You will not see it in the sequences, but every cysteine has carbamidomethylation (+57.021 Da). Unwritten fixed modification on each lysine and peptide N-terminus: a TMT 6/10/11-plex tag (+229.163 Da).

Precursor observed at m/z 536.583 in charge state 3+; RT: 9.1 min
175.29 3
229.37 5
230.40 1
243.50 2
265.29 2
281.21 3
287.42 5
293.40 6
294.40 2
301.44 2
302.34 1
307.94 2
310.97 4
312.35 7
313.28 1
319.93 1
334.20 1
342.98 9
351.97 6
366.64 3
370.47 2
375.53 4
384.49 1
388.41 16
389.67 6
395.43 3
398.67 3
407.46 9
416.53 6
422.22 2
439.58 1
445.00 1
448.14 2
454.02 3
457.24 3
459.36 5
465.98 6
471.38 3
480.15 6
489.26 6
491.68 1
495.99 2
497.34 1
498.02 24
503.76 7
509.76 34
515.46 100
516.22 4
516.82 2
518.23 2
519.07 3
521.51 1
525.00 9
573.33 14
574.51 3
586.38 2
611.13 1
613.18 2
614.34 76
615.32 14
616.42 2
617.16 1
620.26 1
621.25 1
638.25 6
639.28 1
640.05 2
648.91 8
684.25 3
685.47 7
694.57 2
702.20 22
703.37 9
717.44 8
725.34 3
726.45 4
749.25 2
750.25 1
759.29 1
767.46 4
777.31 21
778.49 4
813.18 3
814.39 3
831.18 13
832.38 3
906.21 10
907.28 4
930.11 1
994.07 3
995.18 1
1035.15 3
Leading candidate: ASPEYEENM(ox)HR
Confidence: 99%
Mods: oxidation on M9; Molecular formula: C64[13C]4H103N18[15N]O24S; Intensity explained: 42%; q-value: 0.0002; Protein match: Endoplasmic reticulum resident protein 27 (ERP27, Q96DN0); Location: 171-181; Organism: Homo sapiens; Measured neutral mass: 1606.727 Da
Explained peaks:
mz,ion
614.34,b4
498.02,y7++
702.20,y5
777.31,b5
388.41,b2
615.32,b4 M+1
573.33,y4
831.18,y6
906.21,b6
703.37,y5 M+1
342.98,y5-H2O++ or y5-NH3++
648.91,b9++
717.44,b10++
778.49,b5 M+1
907.28,b6 M+1
574.51,y4 M+1
457.24,a3
518.23,b7++

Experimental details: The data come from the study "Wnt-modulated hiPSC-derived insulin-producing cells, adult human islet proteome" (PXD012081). Sample species: Homo sapiens. Experimental condition: run type: fraction series; material: hiPSC-derived pancreatic endocrine cells and adult pancreatic islets (mixed in TMT pool); extract: basic pH reversed-phase peptide fraction. The enzyme used for digestion was trypsin. Spectra were recorded on Orbitrap Fusion using CID fragmentation. Fragment m/z values are accurate only to about 0.5.